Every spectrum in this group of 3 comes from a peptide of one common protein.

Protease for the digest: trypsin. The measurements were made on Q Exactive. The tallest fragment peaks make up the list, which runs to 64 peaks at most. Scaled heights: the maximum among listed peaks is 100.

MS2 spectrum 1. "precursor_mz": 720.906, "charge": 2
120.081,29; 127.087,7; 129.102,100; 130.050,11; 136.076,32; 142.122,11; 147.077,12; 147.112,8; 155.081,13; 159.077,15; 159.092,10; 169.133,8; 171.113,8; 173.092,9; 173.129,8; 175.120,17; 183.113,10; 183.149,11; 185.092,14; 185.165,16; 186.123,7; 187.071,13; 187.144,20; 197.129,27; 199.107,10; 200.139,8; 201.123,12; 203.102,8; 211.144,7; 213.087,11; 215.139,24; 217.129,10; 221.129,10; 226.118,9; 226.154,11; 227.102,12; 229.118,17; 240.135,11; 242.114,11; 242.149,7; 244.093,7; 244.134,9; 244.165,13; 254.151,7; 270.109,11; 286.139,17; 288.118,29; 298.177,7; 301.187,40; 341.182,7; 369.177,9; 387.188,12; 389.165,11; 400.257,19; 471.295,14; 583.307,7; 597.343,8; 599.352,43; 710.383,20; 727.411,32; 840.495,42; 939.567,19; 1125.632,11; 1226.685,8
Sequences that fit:
1. ITTGEVIQGAAVGPK [99%]
Explained peaks: y1-18 = 129.102, y1 = 147.112, a2 = 187.144, b2-18 = 197.129, b2 = 215.139, y2-18 = 226.154, AAV internal = 242.149, y2 = 244.165, VGP internal = 254.151, TGE-18 internal = 270.109, GEV internal = 286.139, TGE internal = 288.118, b3-18 = 298.177, y3 = 301.187, TGEV internal = 387.188, TTGE internal = 389.165, y4 = 400.257, y5 = 471.295, b6-18 = 583.307, y7 = 599.352, y8-17 = 710.383, y8 = 727.411, y9 = 840.495, y10 = 939.567, y12 = 1125.632, y13 = 1226.685

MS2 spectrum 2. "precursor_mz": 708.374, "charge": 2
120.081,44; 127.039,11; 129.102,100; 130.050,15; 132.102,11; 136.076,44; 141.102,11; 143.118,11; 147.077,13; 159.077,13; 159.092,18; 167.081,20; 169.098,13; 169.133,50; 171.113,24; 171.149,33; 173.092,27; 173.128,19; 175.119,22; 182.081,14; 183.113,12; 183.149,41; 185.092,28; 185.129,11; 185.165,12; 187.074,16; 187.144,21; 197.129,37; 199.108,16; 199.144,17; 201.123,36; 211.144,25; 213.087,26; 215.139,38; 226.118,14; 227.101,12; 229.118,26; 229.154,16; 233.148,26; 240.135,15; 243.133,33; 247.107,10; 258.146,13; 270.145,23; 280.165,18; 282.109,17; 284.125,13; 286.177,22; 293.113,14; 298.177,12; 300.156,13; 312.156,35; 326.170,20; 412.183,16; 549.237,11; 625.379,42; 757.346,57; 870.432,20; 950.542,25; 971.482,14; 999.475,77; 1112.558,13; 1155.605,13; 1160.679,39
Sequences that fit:
1. LRDEGADLELATL [99%]
Explained peaks: y1 = 132.102, y2-18 = 215.139, y2 = 233.148, y3-18 = 286.177, b7 = 757.346, b8 = 870.432, a9 = 971.482, b9 = 999.475, b10 = 1112.558

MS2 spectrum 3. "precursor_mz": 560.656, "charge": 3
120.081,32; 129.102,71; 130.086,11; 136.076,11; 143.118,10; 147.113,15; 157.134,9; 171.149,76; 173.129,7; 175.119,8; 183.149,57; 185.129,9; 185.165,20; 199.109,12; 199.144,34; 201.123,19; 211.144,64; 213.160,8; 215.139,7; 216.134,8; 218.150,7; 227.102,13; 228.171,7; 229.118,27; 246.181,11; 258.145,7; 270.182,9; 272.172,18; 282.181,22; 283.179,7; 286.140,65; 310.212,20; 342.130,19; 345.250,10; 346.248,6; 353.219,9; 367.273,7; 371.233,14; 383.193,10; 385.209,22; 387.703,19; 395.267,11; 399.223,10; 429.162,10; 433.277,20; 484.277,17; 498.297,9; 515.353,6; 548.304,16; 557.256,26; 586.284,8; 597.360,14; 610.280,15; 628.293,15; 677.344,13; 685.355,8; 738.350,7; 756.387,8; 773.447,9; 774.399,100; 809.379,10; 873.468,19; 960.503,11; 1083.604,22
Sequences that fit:
1. VVIDGLPIVPEDSKAK [99%]
Explained peaks: y1-18 = 129.102, y1-17 = 130.086, y1 = 147.113, a2 = 171.149, b2 = 199.144, y2-17 = 201.123, y2 = 218.150, IDG internal = 286.140, PIV internal = 310.212, PED internal = 342.130, y3 = 346.248, DGLP internal = 383.193, VIDG internal = 385.209, y7^2 = 387.703, IDGL internal = 399.223, PEDS internal = 429.162, y4 = 433.277, b5 = 484.277, y5 = 548.304, PEDSK internal = 557.256, b6 = 597.360, PEDSKA internal = 628.293, y6 = 677.344, y7-18 = 756.387, y7 = 774.399, y8 = 873.468, y10 = 1083.604

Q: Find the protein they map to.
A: Eukaryotic translation initiation factor 3 subunit B (PRT1, A0A177D327, Alternaria alternata).

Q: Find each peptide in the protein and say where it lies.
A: VVIDGLPIVPEDSKAK (42-57), ITTGEVIQGAAVGPK (478-492), LRDEGADLELATL (697-709).

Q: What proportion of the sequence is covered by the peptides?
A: 44 of its 741 residues (6%).